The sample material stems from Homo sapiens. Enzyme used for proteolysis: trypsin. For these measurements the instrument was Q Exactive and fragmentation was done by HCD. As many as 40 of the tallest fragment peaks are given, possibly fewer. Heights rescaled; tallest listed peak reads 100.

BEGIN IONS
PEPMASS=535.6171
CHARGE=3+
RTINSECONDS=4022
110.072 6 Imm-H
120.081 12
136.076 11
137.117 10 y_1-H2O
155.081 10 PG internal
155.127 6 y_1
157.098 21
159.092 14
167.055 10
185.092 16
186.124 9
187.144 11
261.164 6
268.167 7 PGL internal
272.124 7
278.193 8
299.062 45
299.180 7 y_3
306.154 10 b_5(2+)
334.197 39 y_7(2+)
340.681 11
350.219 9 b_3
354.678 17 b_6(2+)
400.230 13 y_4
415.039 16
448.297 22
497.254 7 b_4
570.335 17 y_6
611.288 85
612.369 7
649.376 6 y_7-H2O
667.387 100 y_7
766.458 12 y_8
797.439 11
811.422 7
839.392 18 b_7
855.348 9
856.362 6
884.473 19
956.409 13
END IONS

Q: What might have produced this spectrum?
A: VHLM[+15.9949]NPMVPGLTGSK[+8.0142]
Conf.: near certain, 99%
Next best: none found

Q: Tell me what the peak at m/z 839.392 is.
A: The ion at m/z 839.392 is b_7, corresponding to the first 7 residues (VHLMNPM), charge 1+.

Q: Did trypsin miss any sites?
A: None.

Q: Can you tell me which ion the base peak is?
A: The signal at m/z 667.387 is annotated y_7: the last 7 residues (PGLTGSK), charge 1+.

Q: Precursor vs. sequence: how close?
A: The mass error is -0.7 ppm, as the calculated m/z is 535.6175.